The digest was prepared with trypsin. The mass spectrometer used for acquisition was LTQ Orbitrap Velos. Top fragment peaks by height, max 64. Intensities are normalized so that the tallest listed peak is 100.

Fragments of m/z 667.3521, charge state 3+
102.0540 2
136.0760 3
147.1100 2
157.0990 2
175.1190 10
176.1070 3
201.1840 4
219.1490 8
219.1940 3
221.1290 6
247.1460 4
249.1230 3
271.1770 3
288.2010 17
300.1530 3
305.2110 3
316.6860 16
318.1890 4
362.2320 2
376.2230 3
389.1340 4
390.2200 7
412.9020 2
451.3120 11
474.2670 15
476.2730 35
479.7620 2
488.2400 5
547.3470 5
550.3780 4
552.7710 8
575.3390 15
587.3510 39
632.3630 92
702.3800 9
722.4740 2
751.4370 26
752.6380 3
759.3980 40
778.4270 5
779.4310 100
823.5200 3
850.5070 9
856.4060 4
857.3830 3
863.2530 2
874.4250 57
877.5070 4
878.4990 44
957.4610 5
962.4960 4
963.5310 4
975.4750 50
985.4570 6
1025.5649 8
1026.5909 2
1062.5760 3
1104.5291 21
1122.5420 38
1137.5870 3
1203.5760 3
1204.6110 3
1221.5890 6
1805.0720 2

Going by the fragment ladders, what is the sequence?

The 3+ precursor at m/z 667.3521 corresponds to a neutral mass of 1999.034 Da.

y ions: C-terminus first, starting mass water plus a proton (19.018):
y1 175.1190: +156.1012 = R
y2 288.2010: +113.0820 = L/I
y 474.2670: +186.0660 = tentatively W, or A + D, or E + G, order unknown
y 587.3510: +113.0840 = L/I
y 702.3800: +115.0290 = D
y 759.3980: +57.0180 = G
y 874.4250: +115.0270 = tentatively D
y 975.4750: +101.0500 = T
y 1122.5420: +147.0670 = F
From the final y ion to the full peptide (MH+): 877.50 = a gap of unknown composition

b series from the N-terminal end, starting value H+ (1.007):
b1 362.2320: +361.2247 = G with the terminal +304.21
b2 476.2730: +114.0410 = N
b3 575.3390: +99.0660 = V
b4 632.3630: +57.0240 = G
b5 779.4310: +147.0680 = F
b6 878.4990: +99.0680 = V
b7 1025.5649: +147.0659 = F

Reading, N- to C-terminus: [iTRAQ8plex]-GNVGFVFT[115.0270]GDL[186.0660]LR (unresolved stretches are given as masses). I and L are not distinguished.

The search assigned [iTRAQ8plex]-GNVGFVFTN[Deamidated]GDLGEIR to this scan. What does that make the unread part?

N[Deamidated] weighs 115.027, for the gap of 115.0270.
GE weighs 186.064, for the gap of 186.0660.
Whole peptide: calculated 1999.032 Da, measured 1999.034.

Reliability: 99%
Fragment ions:
  102.0540 E immonium
  175.1190 y1
  221.1290 FT-CO internal
  249.1230 FT internal
  271.1770 y2-NH3
  288.2010 y2
  300.1530 LGE internal
  305.2110 tag ion
  362.2320 b1
  474.2670 y4
  476.2730 b2
  488.2400 y9 2+
  547.3470 a3
  552.7710 y10-H2O 2+
  575.3390 b3
  587.3510 y5
  632.3630 b4
  702.3800 y6
  751.4370 a5
  759.3980 y7
  779.4310 b5
  850.5070 a6
  856.4060 y8-H2O
  857.3830 y8-NH3
  874.4250 y8
  878.4990 b6
  957.4610 y9-H2O
  975.4750 y9
  1025.5649 b7
  1104.5291 y10-H2O
  1122.5420 y10
  1221.5890 y11